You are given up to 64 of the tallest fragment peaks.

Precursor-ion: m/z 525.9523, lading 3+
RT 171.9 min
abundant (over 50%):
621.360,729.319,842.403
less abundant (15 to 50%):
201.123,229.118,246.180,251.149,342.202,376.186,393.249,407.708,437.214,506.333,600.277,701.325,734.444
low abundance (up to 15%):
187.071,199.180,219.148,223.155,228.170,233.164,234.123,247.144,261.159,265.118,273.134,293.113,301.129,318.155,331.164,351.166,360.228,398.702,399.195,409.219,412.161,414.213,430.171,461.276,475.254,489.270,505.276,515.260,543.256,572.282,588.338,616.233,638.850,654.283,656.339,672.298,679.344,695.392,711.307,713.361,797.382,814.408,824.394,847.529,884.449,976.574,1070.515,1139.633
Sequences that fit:
1) GELHYEILDIFVK (prob. 99%)
PTMs: none; Molecular formula: C75H114N16O21; Explained intensity: 89%; Bonds covered: 10 of 12; Protein's organism: Chlorobaculum tepidum; Observed mass: 1574.835 Da
Explained peaks: 246.18 y2, 393.25 y3, 506.33 y4, 621.36 y5, 734.44 y6, 847.53 y7, 976.57 y8, 1139.63 y9, 638.85 y10++, 695.39 y11++, 187.07 b2, 437.21 b4, 600.28 b5, 729.32 b6, 842.40 b7, 1070.52 b9, 228.17 y2-H2O, 711.31 b6-H2O, 824.39 b7-H2O, 409.22 a4, 572.28 a5, 701.33 a6, 814.41 a7, 201.12 int. LD-CO, 219.15 int. FV-CO, 223.16 int. LH-CO, 229.12 int. LD, 233.16 int. IF-CO, 247.14 int. FV, 251.15 int. LH, 261.16 int. IF, 265.12 int. YE-CO, 273.13 int. HY-CO, 293.11 int. YE, 301.13 int. HY, 342.20 int. ILD, 360.23 int. IFV, 376.19 int. DIF, 412.16 int. HYE-H2O, 414.21 int. LHY, 430.17 int. HYE, 475.25 int. DIFV, 489.27 int. LDIF, 543.26 int. ELHY

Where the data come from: Taxon: Chlorobaculum tepidum TLS. Peptides were produced with trypsin as the protease. Fragmentation by HCD.